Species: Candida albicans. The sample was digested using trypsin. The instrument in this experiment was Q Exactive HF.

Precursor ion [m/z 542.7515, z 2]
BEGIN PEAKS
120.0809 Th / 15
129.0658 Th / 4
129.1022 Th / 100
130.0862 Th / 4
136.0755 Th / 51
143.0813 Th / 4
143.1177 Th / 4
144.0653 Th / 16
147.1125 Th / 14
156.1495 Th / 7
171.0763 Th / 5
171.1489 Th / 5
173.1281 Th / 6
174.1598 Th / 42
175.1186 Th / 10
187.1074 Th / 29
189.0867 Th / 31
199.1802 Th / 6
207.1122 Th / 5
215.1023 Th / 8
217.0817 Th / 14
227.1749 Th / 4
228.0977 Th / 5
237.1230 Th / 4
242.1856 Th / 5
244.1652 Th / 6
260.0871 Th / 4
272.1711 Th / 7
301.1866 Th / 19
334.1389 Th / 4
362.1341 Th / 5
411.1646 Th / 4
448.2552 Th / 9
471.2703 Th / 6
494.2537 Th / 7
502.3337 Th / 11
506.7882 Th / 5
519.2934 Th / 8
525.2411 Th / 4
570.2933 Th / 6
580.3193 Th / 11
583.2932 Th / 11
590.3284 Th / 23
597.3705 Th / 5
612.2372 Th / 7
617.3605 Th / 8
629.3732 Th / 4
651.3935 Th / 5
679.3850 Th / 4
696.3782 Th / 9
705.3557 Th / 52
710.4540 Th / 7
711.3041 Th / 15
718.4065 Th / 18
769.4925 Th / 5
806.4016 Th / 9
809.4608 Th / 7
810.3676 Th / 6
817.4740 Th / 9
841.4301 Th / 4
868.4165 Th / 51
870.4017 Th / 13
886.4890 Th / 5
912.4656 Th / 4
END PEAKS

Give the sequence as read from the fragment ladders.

The precursor is at m/z 542.7515, its charge is 2+, and its neutral mass is 1083.488 Da.

From the C-terminus, the y series, with water plus one proton (19.018) as its origin:
y1 147.1125: +128.0947 = K
y2 244.1652: +97.0527 = P
y3 301.1866: +57.0214 = G
y4 448.2552: +147.0686 = F
y5 519.2934: +71.0382 = A
y6 590.3284: +71.0350 = A
y7 705.3557: +115.0273 = D
y8 868.4165: +163.0608 = Y
Last y -> MH+ (whole peptide): 216.08 = tentatively D + T, or E + S, order unknown

Reading, N- to C-terminus: [gap 216.08]YDAAFGPK (unresolved stretches are given as masses).

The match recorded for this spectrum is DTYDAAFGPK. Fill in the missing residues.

The gap of 216.08 is DT, calculated 216.075.
The whole peptide comes to 1083.487 Da, against 1083.488 measured.

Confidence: 99%
Annotation: 147.1125 y1 +K, 244.1652 y2 +P, 301.1866 y3 +G, 448.2552 y4 +F, 519.2934 y5 +A, 590.3284 y6 +A, 705.3557 y7 +D, 868.4165 y8 +Y, 217.0817 b2 +DT, 129.1022 y1-18, 130.0862 y1-17, 362.1341 b3-18, 189.0867 a2, 120.0809 imm. F, 136.0755 imm. Y
Probable co-eluting peptide: THGGSGDVVVTDITLR (3+), giving 175.1186 y1, 502.3337 y4, 612.2372 b7, 617.3605 y5, 711.3041 b8, 718.4065 y6, 810.3676 b9, 817.4740 y7